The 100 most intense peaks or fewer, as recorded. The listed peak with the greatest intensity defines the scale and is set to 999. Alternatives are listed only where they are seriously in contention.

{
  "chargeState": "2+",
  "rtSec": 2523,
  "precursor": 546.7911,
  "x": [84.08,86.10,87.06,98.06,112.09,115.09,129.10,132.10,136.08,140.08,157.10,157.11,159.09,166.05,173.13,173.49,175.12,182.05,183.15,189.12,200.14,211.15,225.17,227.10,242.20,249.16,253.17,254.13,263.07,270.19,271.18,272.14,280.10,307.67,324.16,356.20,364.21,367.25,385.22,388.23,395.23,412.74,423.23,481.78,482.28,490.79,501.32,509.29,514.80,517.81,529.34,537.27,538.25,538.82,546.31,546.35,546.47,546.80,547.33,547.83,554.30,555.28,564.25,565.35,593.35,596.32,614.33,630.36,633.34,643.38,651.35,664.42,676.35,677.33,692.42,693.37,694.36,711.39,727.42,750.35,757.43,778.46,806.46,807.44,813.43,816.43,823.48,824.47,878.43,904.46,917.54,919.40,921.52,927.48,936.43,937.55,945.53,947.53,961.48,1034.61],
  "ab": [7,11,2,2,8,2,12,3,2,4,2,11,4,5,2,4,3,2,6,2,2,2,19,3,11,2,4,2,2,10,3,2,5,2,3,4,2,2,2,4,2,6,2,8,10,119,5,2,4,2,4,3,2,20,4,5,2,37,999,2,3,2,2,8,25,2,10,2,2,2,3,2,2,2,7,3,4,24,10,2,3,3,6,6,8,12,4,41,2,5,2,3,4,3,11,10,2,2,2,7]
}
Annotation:
y1 132.10
y2 189.12
y5 564.25
y6 677.33
b5 529.34
b6 643.38
b7 757.43
b8 904.46
b9 961.48
prec-CH4SO^2 514.80
prec^2 546.80
immonium K-NH3 84.08
immonium L/I 86.10
immonium N 87.06
Likeliest peptide: KLSSINNM[Oxidation]GL
Posterior probability: 0.90
Mods: oxidation on M8
Chemical formula: C45H81N13O16S
Calculated mass: 1091.5645 Da
Mass error: +2.9 ppm
Backbone bonds with an ion: 6 of 9
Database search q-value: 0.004
Source protein: Transcription factor SOX-6 (SOX6, P35712)
Position in protein: 525-534
Organism: Homo sapiens
Observed mass: 1091.568 Da
Order not fixed by the main ion series: K1-S4
Probably mixed in: RLPPEVNRI (2+, m/z 547.33): b2 270.19, b3 367.25, y4 501.32, b5 593.35, y5 630.36, b6 692.42, y6 727.42, b7 806.46, y7 824.47, y8 937.55

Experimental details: Organism(s): Homo sapiens. Sample conditions: run type: fraction series; strain: SK-N-MC expressing HLA-A*02:01; material: cells; health: Ewing sarcoma; treatment: untreated; extract: HLA class I peptides (bb7.2 immunoprecipitation); fraction: 10. Digestion enzyme: none used. The spectra were recorded on Orbitrap Fusion.